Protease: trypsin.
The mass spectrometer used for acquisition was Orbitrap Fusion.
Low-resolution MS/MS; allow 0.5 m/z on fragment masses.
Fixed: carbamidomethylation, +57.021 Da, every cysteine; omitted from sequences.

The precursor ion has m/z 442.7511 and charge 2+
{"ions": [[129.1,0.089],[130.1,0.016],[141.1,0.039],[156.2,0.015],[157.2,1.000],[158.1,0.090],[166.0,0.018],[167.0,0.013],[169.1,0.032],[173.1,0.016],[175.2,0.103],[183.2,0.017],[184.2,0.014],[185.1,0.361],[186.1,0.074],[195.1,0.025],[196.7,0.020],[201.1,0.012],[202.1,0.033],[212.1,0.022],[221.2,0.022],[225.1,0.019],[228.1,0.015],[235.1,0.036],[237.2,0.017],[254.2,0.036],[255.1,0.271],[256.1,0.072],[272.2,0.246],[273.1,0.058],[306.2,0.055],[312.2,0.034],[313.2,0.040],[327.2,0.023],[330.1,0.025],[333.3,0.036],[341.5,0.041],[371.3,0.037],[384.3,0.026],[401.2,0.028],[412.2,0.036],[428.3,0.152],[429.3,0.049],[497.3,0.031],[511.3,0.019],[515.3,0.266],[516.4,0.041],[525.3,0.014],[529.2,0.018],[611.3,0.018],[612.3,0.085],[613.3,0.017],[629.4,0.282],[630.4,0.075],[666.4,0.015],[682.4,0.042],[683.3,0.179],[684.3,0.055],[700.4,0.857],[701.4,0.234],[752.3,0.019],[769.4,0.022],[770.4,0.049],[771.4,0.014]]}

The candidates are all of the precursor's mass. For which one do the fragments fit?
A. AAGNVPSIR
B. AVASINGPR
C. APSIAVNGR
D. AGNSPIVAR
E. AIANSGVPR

AIANSGVPR, option E. Ion matches (b and y): 2 for A, 3 for B, 5 for C, 3 for D and 10 for E.

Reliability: almost certain
Interpreted peaks:
  157.2 a2
  175.2 y1
  185.1 b2
  254.2 y2-H2O
  255.1 y2-NH3
  256.1 b3
  272.2 y2
  371.3 y3
  428.3 y4
  515.3 y5
  516.4 y5 iso1
  612.3 y6-NH3
  629.4 y6
  630.4 y6 iso1
  683.3 y7-NH3
  684.3 y7-NH3 iso1
  700.4 y7
  701.4 y7 iso1